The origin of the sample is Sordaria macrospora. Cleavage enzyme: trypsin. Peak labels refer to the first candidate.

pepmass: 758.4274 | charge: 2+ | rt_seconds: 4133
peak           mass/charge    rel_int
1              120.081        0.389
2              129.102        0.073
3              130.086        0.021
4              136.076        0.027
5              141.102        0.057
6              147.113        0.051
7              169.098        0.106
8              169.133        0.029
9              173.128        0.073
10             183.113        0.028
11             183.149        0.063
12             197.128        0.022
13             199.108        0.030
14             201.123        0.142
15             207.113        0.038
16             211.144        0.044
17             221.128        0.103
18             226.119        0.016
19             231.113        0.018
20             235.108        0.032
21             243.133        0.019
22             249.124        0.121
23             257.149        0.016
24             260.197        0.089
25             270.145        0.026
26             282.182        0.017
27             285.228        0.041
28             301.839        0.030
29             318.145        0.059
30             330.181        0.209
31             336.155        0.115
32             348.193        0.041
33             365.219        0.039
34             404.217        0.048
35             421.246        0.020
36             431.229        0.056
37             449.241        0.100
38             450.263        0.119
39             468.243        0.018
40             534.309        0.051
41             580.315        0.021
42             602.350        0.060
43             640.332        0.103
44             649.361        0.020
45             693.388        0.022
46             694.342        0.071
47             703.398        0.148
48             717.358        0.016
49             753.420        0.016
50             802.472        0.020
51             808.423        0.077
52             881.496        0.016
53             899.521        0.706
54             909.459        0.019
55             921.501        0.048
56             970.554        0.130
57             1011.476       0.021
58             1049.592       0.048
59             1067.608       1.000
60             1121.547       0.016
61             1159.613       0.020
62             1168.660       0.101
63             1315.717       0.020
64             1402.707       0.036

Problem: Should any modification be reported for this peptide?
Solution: No, nothing to report.

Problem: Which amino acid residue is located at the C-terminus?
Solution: Lysine, i.e. K.

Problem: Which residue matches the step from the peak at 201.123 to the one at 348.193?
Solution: Delta = 147.070; match: phenylalanine (F) (residue mass 147.068).

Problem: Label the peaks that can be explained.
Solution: {"imm. F": 120.08, "y1-H2O": 129.10, "y1-NH3": 130.09, "int. PA-CO": 141.10, "y1": 147.11, "int. PA": 169.10, "int. PV-CO": 169.13, "a2": 173.13, "b2-H2O": 183.11, "int. PV": 197.13, "int. TP": 199.11, "b2": 201.12, "int. SF-CO": 207.11, "int. FT-CO": 221.13, "int. FT-H2O": 231.11, "int. SF": 235.11, "int. FT": 249.12, "y2": 260.20, "int. TPA": 270.15, "int. SFT-H2O": 318.15, "b3-H2O": 330.18, "int. SFT": 336.16, "b3": 348.19, "int. PAPV": 365.22, "a4": 421.25, "b4-H2O": 431.23, "b4": 449.24, "y8²⁺": 450.26, "y10²⁺": 534.31, "y5": 602.35, "int. PVTNLD": 640.33, "y12-H2O²⁺": 649.36, "y6": 703.40, "y7": 802.47, "y8": 899.52, "y9": 970.55, "y10-H2O": 1049.59, "y10": 1067.61, "y11": 1168.66, "y12": 1315.72}

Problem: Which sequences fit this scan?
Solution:
1. ISFTPAPVTNLDLK (secure, 99%)

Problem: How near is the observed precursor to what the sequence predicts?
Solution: The error is +3.8 ppm, given a calculated m/z of 758.4245.

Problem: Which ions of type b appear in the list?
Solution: b2, b3 and b4.

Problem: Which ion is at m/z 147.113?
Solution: The signal at m/z 147.113 is annotated y1: the last residue (K), charge 1+.